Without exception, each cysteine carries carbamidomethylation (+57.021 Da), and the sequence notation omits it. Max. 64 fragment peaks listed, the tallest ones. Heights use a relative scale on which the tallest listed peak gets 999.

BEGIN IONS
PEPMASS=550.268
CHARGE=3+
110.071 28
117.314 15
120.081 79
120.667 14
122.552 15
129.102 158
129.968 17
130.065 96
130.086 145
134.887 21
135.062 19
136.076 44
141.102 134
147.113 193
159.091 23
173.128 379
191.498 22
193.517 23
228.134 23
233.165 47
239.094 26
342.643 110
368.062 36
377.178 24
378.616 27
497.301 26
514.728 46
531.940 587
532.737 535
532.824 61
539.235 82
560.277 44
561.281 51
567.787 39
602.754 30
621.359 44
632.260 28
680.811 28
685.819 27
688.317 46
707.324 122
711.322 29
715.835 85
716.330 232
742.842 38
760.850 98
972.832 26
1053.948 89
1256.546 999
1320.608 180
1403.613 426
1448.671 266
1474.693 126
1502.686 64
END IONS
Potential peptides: no reliable match
Neutral mass: 1647.782 Da

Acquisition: Proteins were subjected to digestion with trypsin. These spectra were measured on Orbitrap Fusion Lumos. Note that fragments of known charge are reported as if singly charged.